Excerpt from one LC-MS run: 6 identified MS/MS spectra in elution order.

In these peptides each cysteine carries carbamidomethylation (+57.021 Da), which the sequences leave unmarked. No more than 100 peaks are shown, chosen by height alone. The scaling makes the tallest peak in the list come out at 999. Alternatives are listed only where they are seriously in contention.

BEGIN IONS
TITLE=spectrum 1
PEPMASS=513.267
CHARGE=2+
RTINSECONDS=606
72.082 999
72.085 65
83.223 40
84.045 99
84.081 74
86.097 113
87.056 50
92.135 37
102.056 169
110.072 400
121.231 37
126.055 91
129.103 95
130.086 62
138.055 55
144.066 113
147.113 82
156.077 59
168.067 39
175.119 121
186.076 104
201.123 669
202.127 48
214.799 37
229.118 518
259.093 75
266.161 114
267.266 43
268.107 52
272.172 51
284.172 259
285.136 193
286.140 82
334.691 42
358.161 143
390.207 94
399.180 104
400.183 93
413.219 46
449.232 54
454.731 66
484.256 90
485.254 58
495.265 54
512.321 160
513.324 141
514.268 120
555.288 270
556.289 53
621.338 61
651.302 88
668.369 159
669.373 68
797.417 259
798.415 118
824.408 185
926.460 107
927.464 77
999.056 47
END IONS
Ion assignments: y1 +K at 147.113, y2 +H at 284.172, y3 +E at 413.219, y4 +A at 484.256, y5 +A at 555.288, y6 +L at 668.369, y6(2+) at 334.691, y7 +E at 797.417, y8 +E at 926.460, b2 +VE at 229.118, b3 +E at 358.161, y1-H2O at 129.103, y1-NH3 at 130.086, y2-H2O at 266.161, y7-H2O(2+) at 390.207, y8-H2O(2+) at 454.731, a2 at 201.123, EE internal at 259.093, imm(V) at 72.082, imm(E-H2O) at 84.045, imm(K-NH3) at 84.081, imm(L/I) at 86.097, imm(E) at 102.056, imm(H) at 110.072, a2 13C at 202.127, y5 13C at 556.289, y6 13C at 669.373, y7 13C at 798.415, y8 13C at 927.464
Matches:
1) VEELAAEHK, 99%
Monoisotopic mass: 1024.5189 Da
Bonds covered: 8 of 8
Precursor neutral mass: 1024.519 Da

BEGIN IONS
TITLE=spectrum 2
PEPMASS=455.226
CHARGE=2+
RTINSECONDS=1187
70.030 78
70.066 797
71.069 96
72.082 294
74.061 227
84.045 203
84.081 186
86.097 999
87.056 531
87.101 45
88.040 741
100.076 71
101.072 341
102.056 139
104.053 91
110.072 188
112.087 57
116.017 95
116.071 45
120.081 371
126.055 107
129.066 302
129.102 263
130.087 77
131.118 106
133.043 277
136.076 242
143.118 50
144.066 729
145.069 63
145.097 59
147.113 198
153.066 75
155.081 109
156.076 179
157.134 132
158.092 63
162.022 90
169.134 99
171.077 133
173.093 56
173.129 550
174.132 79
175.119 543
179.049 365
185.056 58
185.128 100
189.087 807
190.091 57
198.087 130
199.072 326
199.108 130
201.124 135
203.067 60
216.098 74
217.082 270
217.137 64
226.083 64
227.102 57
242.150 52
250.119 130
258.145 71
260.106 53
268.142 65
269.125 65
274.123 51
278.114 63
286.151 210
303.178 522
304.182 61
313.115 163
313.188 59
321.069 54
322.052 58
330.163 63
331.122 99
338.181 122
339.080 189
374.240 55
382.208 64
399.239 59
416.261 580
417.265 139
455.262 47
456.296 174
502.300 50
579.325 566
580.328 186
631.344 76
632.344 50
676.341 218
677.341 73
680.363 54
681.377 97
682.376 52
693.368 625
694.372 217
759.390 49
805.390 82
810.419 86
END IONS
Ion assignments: y1 +R at 175.119, y2 +Q at 303.178, y3 +L at 416.261, y4 +Y at 579.325, y5 +N at 693.368, b2 +DT at 217.082, b3 +N at 331.122, y1-NH3 at 158.092, y2-NH3 at 286.151, y3-NH3 at 399.239, y5-NH3 at 676.341, b2-H2O at 199.072, b3-H2O at 313.115, a1 at 88.040, a2 at 189.087, imm(T) at 74.061, imm(Q-NH3) at 84.045, imm(L/I) at 86.097, imm(N) at 87.056, imm(Q) at 101.072, imm(R-NH3) at 112.087, imm(Y) at 136.076, imm(L/I) 13C at 87.101, a2 13C at 190.091, y2 13C at 304.182, y3 13C at 417.265, y4 13C at 580.328, y5-NH3 13C at 677.341, y5 13C at 694.372
Matches:
1) DTNYLQR, 99%
Monoisotopic mass: 908.4352 Da
Bonds covered: 5 of 6
Precursor neutral mass: 908.437 Da

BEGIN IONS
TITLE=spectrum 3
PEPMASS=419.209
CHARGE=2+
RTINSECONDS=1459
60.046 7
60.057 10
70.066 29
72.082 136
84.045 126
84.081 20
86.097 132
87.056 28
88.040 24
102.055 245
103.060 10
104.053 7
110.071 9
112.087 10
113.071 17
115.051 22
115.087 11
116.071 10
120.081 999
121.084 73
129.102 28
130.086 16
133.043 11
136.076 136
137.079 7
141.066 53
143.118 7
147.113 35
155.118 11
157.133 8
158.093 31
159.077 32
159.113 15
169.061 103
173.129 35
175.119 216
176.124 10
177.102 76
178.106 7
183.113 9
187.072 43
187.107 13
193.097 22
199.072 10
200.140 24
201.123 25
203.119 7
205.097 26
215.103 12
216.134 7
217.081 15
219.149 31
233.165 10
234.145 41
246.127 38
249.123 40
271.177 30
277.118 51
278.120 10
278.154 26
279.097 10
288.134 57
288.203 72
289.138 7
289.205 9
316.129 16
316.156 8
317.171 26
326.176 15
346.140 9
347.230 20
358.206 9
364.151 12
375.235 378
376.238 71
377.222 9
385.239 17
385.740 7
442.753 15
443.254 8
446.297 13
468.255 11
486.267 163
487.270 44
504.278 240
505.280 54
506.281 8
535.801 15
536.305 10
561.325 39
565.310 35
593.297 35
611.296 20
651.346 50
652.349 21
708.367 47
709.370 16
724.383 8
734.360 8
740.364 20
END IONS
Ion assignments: y1 +R at 175.119, y2 +I at 288.203, y3 +S at 375.235, y4 +E at 504.278, y5 +F at 651.346, y5(2+) at 326.176, y6 +G at 708.367, b2 +EG at 187.072, y1-NH3 at 158.093, y2-NH3 at 271.177, y3-NH3 at 358.206, y4-H2O at 486.267, y5-H2O(2+) at 317.171, b2-H2O at 169.061, b3-H2O at 316.129, a1 at 102.055, a2 at 159.077, SI-CO internal at 173.129, GF-CO internal at 177.102, SI-H2O internal at 183.113, ES-H2O internal at 199.072, SI internal at 201.123, GF internal at 205.097, ES internal at 217.081, FE-CO internal at 249.123, FE internal at 277.118, FES-H2O internal at 346.140, FES internal at 364.151, imm(S) at 60.046, imm(E-H2O) at 84.045, imm(L/I) at 86.097, imm(R-NH3) at 112.087, imm(F) at 120.081, a1 13C at 103.060, imm(F) 13C at 121.084, y1 13C at 176.124, GF-CO internal 13C at 178.106, FE internal 13C at 278.120, y2 13C at 289.205, y3 13C at 376.238, y4-H2O 13C at 487.270, y4 13C at 505.280, y4 13C2 at 506.281, y5 13C at 652.349, y6 13C at 709.370
Matches:
1) EGFESIR, 99%
Monoisotopic mass: 836.4028 Da
Bonds covered: 6 of 6
Precursor neutral mass: 836.403 Da

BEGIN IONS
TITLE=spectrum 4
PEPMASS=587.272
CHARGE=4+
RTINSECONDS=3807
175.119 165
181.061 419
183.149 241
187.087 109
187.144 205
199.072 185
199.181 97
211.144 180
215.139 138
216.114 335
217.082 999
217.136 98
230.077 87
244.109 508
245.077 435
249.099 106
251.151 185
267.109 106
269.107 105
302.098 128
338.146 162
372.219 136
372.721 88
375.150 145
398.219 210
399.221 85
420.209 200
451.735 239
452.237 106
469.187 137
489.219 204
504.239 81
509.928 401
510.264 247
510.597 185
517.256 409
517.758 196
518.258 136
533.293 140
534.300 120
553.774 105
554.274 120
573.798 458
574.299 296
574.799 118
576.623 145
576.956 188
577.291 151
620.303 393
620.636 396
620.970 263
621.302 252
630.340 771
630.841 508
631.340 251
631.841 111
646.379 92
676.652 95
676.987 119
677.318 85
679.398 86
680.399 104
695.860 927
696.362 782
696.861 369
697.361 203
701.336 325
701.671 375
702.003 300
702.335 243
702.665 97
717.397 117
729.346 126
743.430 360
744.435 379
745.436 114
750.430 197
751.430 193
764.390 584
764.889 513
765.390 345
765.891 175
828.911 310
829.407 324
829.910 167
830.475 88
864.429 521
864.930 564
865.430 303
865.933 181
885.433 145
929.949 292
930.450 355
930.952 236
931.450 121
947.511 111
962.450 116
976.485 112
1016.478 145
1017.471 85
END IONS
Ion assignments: y1 +R at 175.119, y8(2+) at 451.735, y9(2+) +M at 517.256, y10(2+) +I at 573.798, y11(2+) +L at 630.340, y12(2+) +M at 695.860, y13(2+) +H at 764.390, y13(3+) at 509.928, y14(2+) +E at 828.911, y15(2+) +A at 864.429, y15(3+) at 576.623, y16(2+) +M at 929.949, y16(3+) at 620.303, y18(3+) +GW at 701.336, b2 +DE at 245.077, b3 +G at 302.098, y6-NH3 at 729.346, y8-NH3 at 885.433, y9-NH3 at 1016.478, a2 at 217.082, GW-CO internal at 216.114, GW internal at 244.109, EH-H2O internal at 249.099, EH internal at 267.109, HM internal at 269.107, AEH internal at 338.146, GWM internal at 375.150, MAEH internal at 469.187, y8(2+) 13C at 452.237, y13(3+) 13C at 510.264, y13(3+) 13C2 at 510.597, y9(2+) 13C at 517.758, y9(2+) 13C2 at 518.258, y10(2+) 13C at 574.299, y10(2+) 13C2 at 574.799, y15(3+) 13C at 576.956, y15(3+) 13C2 at 577.291, y16(3+) 13C at 620.636, y16(3+) 13C2 at 620.970, y16(3+) 13C3 at 621.302, y11(2+) 13C at 630.841, y11(2+) 13C2 at 631.340, y11(2+) 13C3 at 631.841, y12(2+) 13C at 696.362, y12(2+) 13C2 at 696.861, y12(2+) 13C3 at 697.361, y18(3+) 13C at 701.671, y18(3+) 13C2 at 702.003, y18(3+) 13C3 at 702.335, y13(2+) 13C at 764.889, y13(2+) 13C2 at 765.390, y13(2+) 13C3 at 765.891, y14(2+) 13C at 829.407, y14(2+) 13C2 at 829.910, y15(2+) 13C at 864.930, y15(2+) 13C2 at 865.430, y15(2+) 13C3 at 865.933, y16(2+) 13C at 930.450, y16(2+) 13C2 at 930.952, y16(2+) 13C3 at 931.450
Matches:
1) DEGWMAEHMLIMGVTRPCGR, 99%
Monoisotopic mass: 2345.0537 Da
Bonds covered: 12 of 19
Precursor neutral mass: 2345.059 Da
Likely co-fragmented peptide: IHFPLAAYTPLISADK, charge 3, m/z 586.33; its peaks: b2 at 251.151, b3 at 398.219, y4 at 420.209, y5 at 533.293, y6 at 646.379, b6 at 679.398, y7 at 743.430, b7 at 750.430

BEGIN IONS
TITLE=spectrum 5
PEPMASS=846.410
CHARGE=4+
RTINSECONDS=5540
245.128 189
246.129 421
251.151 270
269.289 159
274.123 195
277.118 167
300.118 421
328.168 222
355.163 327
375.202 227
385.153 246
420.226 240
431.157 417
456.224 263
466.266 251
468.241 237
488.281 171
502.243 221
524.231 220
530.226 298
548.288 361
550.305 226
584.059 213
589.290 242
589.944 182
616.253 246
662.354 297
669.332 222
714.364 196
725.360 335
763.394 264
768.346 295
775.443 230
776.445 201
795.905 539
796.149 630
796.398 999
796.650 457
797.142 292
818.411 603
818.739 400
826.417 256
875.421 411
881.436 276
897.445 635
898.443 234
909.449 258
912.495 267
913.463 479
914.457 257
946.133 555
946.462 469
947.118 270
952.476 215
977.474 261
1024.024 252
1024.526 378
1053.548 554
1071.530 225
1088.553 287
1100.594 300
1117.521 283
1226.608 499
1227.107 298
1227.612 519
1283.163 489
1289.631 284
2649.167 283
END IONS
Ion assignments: y3 +CLK at 420.226, y5 +EI at 662.354, y6 +L at 775.443, y7 +H at 912.495, y19(2+) at 1024.024, y20(2+) +E at 1088.553, y22(2+) +FE at 1226.608, b3 +SDP at 300.118, b4 +M at 431.157, b5 +V at 530.226, y6 13C at 776.445, y19(2+) 13C at 1024.526, y22(2+) 13C at 1227.107, y22(2+) 13C2 at 1227.612
Matches:
1) SDPMVQCIFEESGEHIIAGAGELHLEICLK, 90%
Monoisotopic mass: 3381.6043 Da
Bonds covered: 10 of 29
Precursor neutral mass: 3381.611 Da

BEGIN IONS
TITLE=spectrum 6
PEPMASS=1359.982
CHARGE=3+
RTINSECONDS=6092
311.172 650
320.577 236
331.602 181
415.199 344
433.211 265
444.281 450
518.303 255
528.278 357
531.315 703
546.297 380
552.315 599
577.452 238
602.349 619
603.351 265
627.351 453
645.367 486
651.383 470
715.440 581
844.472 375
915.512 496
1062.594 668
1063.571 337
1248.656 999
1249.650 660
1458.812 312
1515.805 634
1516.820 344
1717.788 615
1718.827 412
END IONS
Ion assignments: y4 at 444.281, y5 +S at 531.315, y6 +A at 602.349, y7 +L at 715.440, y8 +E at 844.472, y9 +A at 915.512, y10 +F at 1062.594, y12 +GE at 1248.656, y14 +PL at 1458.812, y15 +G at 1515.805, b4 at 433.211, b5 +L at 546.297, b6 +V at 645.367, b4-H2O at 415.199, b5-H2O at 528.278, b6-H2O at 627.351, a5 at 518.303, VPN internal at 311.172, PNVLQ internal at 552.315, PNVLQV internal at 651.383, y6 13C at 603.351, y12 13C at 1249.650, y15 13C at 1516.820
Matches:
1) LMTSLVPNVLQVCNETSDEDDSDGPLGEFAELASSLPK, 90%
Monoisotopic mass: 4076.9082 Da
Bonds covered: 13 of 37
Precursor neutral mass: 4076.924 Da

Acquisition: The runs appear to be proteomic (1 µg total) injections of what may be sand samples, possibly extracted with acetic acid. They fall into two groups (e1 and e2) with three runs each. Digestion protease: trypsin. Ion dissociation was performed by HCD.